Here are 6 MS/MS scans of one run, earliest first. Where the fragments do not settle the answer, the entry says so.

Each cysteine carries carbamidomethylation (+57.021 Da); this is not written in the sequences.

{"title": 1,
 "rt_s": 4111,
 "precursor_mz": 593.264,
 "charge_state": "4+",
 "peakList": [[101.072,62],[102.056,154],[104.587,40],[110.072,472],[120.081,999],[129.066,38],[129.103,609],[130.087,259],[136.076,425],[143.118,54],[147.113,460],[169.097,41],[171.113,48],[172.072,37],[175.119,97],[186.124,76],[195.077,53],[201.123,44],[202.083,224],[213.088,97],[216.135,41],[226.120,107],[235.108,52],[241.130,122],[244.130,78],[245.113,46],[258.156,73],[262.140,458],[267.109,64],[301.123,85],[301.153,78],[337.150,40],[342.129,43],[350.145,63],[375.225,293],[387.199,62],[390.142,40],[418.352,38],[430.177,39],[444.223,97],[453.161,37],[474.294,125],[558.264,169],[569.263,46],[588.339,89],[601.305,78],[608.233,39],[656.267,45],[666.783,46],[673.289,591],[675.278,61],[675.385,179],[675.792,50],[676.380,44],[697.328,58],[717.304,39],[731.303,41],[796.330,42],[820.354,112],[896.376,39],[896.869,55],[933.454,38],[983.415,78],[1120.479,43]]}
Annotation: -
Proposed peptides: none found

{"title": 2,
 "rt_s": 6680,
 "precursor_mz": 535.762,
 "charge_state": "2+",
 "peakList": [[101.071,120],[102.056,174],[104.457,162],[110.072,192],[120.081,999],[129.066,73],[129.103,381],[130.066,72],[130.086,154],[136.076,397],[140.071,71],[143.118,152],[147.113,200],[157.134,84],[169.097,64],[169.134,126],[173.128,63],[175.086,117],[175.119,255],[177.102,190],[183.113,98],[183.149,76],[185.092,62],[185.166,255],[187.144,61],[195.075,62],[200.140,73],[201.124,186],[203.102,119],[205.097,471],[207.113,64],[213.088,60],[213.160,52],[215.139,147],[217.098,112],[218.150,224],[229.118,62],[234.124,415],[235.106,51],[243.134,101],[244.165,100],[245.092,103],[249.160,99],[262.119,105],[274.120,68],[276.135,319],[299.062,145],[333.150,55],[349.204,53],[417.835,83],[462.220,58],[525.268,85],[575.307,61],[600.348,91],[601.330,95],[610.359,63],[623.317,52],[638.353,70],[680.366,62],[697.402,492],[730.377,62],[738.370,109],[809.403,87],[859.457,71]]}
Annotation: -
Proposed peptides: none found

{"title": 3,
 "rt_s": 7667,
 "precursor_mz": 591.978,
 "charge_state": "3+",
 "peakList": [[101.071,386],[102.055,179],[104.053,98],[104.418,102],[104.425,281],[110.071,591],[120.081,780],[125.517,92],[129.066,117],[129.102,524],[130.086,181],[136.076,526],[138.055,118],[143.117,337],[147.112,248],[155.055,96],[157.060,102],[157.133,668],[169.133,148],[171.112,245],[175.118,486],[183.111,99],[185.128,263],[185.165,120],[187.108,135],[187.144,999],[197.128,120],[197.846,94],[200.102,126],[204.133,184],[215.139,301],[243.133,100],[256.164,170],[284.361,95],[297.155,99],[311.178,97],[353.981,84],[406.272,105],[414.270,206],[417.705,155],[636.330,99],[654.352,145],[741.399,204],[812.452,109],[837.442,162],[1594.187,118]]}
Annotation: -
Proposed peptides: no peptide assigned

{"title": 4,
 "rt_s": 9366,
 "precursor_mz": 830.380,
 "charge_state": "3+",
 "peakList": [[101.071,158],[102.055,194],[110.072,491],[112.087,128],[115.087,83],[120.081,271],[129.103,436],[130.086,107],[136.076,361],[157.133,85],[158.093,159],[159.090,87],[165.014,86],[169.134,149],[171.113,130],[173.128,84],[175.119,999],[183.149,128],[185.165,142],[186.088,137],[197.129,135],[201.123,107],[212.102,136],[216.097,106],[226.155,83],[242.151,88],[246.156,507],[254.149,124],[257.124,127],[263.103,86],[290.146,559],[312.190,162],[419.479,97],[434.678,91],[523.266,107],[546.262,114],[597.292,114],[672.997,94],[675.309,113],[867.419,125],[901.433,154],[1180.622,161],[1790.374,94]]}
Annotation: -
Proposed peptides: not identified

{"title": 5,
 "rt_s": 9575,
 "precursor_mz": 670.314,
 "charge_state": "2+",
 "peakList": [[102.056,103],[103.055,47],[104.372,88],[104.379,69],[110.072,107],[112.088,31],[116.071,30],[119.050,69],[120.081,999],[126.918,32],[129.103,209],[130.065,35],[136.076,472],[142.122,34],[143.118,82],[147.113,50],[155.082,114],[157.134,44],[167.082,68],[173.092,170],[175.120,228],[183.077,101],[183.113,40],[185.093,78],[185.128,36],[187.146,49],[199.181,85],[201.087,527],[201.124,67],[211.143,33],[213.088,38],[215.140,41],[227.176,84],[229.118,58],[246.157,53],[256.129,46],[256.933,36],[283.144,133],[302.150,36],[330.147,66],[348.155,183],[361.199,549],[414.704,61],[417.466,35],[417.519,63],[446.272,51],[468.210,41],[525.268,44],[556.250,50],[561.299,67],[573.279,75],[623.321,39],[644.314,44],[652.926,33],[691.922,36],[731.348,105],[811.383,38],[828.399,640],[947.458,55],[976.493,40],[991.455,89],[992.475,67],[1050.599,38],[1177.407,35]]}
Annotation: -
Proposed peptides: unidentified

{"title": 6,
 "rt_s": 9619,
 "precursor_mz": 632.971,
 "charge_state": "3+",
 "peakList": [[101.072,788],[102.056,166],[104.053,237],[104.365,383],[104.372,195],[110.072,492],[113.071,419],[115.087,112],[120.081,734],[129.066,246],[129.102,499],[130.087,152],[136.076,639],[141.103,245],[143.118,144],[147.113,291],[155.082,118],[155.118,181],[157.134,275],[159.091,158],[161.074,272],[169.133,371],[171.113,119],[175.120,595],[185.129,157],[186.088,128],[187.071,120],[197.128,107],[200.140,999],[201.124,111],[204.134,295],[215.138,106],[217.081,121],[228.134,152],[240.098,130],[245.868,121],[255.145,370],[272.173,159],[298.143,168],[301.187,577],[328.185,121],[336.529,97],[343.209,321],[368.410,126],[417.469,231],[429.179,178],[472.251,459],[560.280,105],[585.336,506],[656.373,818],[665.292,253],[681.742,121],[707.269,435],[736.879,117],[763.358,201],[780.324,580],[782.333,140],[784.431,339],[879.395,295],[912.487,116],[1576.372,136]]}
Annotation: -
Proposed peptides: no peptide assigned

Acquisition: Derived from Bordetella bronchiseptica. Experimental condition: material: cells; medium: Stainer-Scholte medium. Proteins were subjected to digestion with trypsin. Data were collected on Q Exactive.